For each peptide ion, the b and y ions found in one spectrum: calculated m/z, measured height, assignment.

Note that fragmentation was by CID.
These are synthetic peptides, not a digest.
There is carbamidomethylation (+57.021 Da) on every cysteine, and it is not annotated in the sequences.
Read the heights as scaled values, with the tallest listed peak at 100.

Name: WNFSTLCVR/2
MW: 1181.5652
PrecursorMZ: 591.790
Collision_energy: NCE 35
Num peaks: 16
175.119 3 y_1
274.187 6 y_2
301.130 38 b_2
434.218 33 y_3
441.729 9 y_7++
448.198 23 b_3
535.230 7 b_4
547.302 24 y_4
636.278 3 b_5
648.350 23 y_5
735.382 61 y_6
749.362 5 b_6
882.450 100 y_7
909.392 1 b_7
996.493 9 y_8
1008.461 5 b_8

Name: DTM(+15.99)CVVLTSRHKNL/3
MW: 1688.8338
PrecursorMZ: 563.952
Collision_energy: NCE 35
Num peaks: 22
217.082 6 b_2
246.145 3 y_2
364.117 4 b_3
374.240 3 y_3
377.720 4 y_6++
428.243 19 y_7++
484.785 18 y_8++
511.299 5 y_4
524.148 3 b_4
534.320 58 y_9++
583.854 24 y_10++
623.216 3 b_5
658.808 2 b_11++
663.869 100 y_11++
667.400 1 y_5
722.285 10 b_6
737.387 82 y_12++
754.432 3 y_6
779.877 3 b_13++
835.369 1 b_7
855.480 4 y_7
968.564 2 y_8

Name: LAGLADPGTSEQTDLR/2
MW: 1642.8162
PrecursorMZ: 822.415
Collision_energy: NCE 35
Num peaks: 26
242.150 2 b_3
288.203 5 y_2
355.234 3 b_4
426.271 4 b_5
504.278 2 y_4
541.298 25 b_6
552.270 8 y_10++
609.784 3 y_11++
632.336 3 y_5
695.372 2 b_8
701.844 2 y_13++
730.355 10 y_14++
761.379 3 y_6
765.873 2 y_15++
796.420 5 b_9
848.411 8 y_7
883.452 2 b_10
949.458 3 y_8
1006.480 4 y_9
1012.495 2 b_11
1103.533 100 y_10
1140.553 2 b_12
1218.560 24 y_11
1289.597 15 y_12
1356.628 4 b_14
1469.712 1 b_15

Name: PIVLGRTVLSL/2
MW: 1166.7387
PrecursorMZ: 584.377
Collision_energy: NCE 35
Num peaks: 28
211.144 32 b_2
219.134 25 y_2
310.213 36 b_3
318.713 3 b_6++
332.218 12 y_3
344.721 1 y_6++
369.237 6 b_7++
373.232 1 y_7++
418.771 34 b_8++
423.297 27 b_4
429.774 4 y_8++
431.286 14 y_4
475.313 77 b_9++
479.308 9 y_9++
480.318 6 b_5
518.829 52 b_10++
532.334 16 y_5
535.850 11 y_10++
636.419 9 b_6
688.435 9 y_6
737.467 14 b_7
745.457 92 y_7
836.535 64 b_8
858.541 69 y_8
949.619 81 b_9
957.609 100 y_9
1036.651 7 b_10
1070.693 4 y_10

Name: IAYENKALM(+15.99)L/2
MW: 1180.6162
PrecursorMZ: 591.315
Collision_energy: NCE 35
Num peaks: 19
185.128 7 b_2
279.137 25 y_2
348.192 5 b_3
392.221 9 y_3
395.708 2 b_7++
452.250 2 b_8++
463.258 8 y_4
477.234 12 b_4
499.255 70 y_8++
525.768 100 b_9++
534.773 10 y_9++
705.396 25 y_6
719.372 12 b_6
790.409 13 b_7
834.439 20 y_7
903.493 50 b_8
997.502 55 y_8
1050.529 6 b_9
1068.539 8 y_9

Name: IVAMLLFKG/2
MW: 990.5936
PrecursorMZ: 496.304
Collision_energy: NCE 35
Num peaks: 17
204.134 2 y_2
213.160 18 b_2
284.197 5 b_3
351.203 6 y_3
354.709 2 y_6++
390.228 3 y_7++
415.237 10 b_4
439.762 9 y_8++
458.788 100 b_8++
464.287 13 y_4
528.321 16 b_5
577.371 10 y_5
641.405 14 b_6
708.411 11 y_6
779.448 64 y_7
788.474 32 b_7
878.517 3 y_8

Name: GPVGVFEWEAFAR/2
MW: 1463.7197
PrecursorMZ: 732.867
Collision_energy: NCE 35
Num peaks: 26
246.156 2 y_2
254.150 4 b_3
311.171 4 b_4
393.224 9 y_3
410.240 16 b_5
454.717 2 y_7++
464.262 15 y_4
528.251 2 y_8++
557.308 10 b_6
577.785 1 y_9++
593.304 16 y_5
606.296 1 y_10++
655.830 3 y_11++
686.351 11 b_7
704.356 16 y_12++
779.383 31 y_6
872.430 6 b_8
908.426 33 y_7
1001.473 7 b_9
1055.495 100 y_8
1072.510 6 b_10
1154.563 9 y_9
1211.584 30 y_10
1219.578 5 b_11
1290.615 2 b_12
1310.653 4 y_11

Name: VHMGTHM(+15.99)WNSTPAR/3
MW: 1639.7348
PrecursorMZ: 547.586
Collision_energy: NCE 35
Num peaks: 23
237.135 21 b_2
332.155 3 b_6++
343.209 5 y_3
368.175 8 b_3
405.673 7 b_7++
444.257 4 y_4
489.727 5 y_8++
498.713 5 b_8++
526.244 52 b_5
531.289 9 y_5
555.734 5 b_9++
558.256 2 y_9++
599.250 3 b_10++
608.780 2 y_10++
637.291 21 y_11++
645.331 11 y_6
649.774 1 b_11++
663.303 6 b_6
702.811 100 y_12++
771.340 2 y_13++
810.339 1 b_7
831.411 8 y_7
978.446 2 y_8

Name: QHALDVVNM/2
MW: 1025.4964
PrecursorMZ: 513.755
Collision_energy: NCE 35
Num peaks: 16
150.058 4 y_1
264.101 61 y_2
266.125 1 b_2
332.674 1 b_6++
337.162 2 b_3
363.170 20 y_3
382.208 14 b_7++
439.230 49 b_8++
450.246 7 b_4
462.238 5 y_4
565.273 5 b_5
577.265 4 y_5
664.341 39 b_6
761.386 2 y_7
763.410 100 b_7
877.453 27 b_8

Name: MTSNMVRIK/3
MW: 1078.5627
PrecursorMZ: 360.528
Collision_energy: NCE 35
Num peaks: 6
147.113 1 y_1
233.095 5 b_2
380.729 1 y_6++
416.298 2 y_3
424.245 43 y_7++
474.768 100 y_8++

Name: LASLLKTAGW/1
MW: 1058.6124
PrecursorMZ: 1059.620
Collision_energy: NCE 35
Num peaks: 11
385.245 8 b_4
498.329 29 b_5
562.298 28 y_5
626.424 16 b_6
675.382 11 y_6
727.471 50 b_7
788.466 7 y_7
798.508 100 b_8
855.530 66 b_9
875.499 14 y_8
946.536 1 y_9